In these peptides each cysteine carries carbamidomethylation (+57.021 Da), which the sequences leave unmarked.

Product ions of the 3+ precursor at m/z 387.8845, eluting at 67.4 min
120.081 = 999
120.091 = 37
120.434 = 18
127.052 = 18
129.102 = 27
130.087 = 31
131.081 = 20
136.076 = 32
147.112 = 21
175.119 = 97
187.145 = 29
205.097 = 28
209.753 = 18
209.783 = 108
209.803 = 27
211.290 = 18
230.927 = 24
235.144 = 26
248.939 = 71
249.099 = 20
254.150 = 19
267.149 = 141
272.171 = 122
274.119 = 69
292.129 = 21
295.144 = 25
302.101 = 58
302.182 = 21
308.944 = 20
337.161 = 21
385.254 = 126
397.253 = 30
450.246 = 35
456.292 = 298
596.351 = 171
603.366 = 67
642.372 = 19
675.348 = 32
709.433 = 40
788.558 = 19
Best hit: FFGTIAQHLK
Reliability: 95%
Mass error: -2.2 ppm
Intensity explained: 52%
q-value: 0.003
Neutral mass: 1160.632 Da
Order not shown by the fragments: G3-T4, A6-Q7, H8-L9
Matched peaks:
imm(F) 120.081
y5 596.351
a2 267.149
y6 709.433
internal IAQH 450.246
y1-NH3 130.087
y3 397.253
internal FG 205.097
y1-H2O 129.102
b2 295.144
y1 147.112
internal AQH 337.161

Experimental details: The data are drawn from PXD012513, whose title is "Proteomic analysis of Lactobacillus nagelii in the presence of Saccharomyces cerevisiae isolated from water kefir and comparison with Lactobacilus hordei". Recorded for this sample: organism: Liquorilactobacillus hordei; strain: TMW 1.1822; material: whole culture cells; treatment: none (single culture); time: 10 hour; medium: water kefir medium. Protein digestion was performed with trypsin. Instrument: Q Exactive HF, HCD.